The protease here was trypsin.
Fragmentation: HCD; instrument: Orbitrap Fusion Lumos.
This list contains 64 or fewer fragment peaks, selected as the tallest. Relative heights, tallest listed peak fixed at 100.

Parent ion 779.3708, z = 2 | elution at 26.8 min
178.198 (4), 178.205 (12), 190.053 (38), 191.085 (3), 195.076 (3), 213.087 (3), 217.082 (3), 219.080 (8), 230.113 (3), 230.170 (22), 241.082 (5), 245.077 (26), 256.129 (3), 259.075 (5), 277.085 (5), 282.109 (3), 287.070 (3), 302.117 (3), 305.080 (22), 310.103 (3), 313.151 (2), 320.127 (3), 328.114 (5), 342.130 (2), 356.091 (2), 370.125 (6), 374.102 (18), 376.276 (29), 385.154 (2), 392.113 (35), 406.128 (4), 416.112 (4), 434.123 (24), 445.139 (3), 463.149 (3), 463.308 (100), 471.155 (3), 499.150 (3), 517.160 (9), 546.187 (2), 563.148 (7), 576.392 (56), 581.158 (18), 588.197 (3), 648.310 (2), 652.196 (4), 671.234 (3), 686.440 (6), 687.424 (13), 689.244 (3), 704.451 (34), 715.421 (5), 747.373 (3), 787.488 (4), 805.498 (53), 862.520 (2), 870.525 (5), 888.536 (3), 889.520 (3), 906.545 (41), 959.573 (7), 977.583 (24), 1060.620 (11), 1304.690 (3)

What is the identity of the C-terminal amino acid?
K = lysine.

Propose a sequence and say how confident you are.
[Acetyl]-M[Oxidation]DEM[Oxidation]ATTQISK[TMT6plex] [0.99]

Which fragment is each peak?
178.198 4 ?
178.205 12 ?
190.053 38 b1
191.085 3 int(M[Oxidation]A-CO)
195.076 3 ?
213.087 3 ?
217.082 3 int(DE-CO)
219.080 8 int(M[Oxidation]A)
230.113 3 int(TQ)
230.170 22 intact tag
241.082 5 b2-CH4SO
245.077 26 int(DE)
256.129 3 ?
259.075 5 ?
277.085 5 a2
282.109 3 ?
287.070 3 b2-H2O
302.117 3 int(M[Oxidation]AT-H2O)
305.080 22 b2
310.103 3 ?
313.151 2 ?
320.127 3 int(M[Oxidation]AT)
328.114 5 ?
342.130 2 ?
356.091 2 ?
370.125 6 b3-CH4SO
374.102 18 int(DEM[Oxidation]-H2O)
376.276 29 y1
385.154 2 ?
392.113 35 int(DEM[Oxidation])
406.128 4 a3
416.112 4 b3-H2O
434.123 24 b3
445.139 3 ?
463.149 3 int(DEM[Oxidation]A)
463.308 100 y2
471.155 3 ?
499.150 3 ?
517.160 9 b4-CH4SO
546.187 2 ?
563.148 7 b4-H2O
576.392 56 y3
581.158 18 b4
588.197 3 b5-CH4SO
648.310 2 ?
652.196 4 b5
671.234 3 ?
686.440 6 y4-H2O
687.424 13 y4-NH3
689.244 3 b6-CH4SO
704.451 34 y4
715.421 5 ?
747.373 3 precursor-CH4SO 2+
787.488 4 y5-H2O
805.498 53 y5
862.520 2 ?
870.525 5 ?
888.536 3 y6-H2O
889.520 3 y6-NH3
906.545 41 y6
959.573 7 y7-H2O
977.583 24 y7
1060.620 11 y8-CH4SO
1304.690 3 y10-CH4SO

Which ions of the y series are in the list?
y1, y2, y3, y4, y5, y6 and y7.

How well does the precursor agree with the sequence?
The calculated m/z equals 779.3705; accordingly, the error equals +0.4 ppm.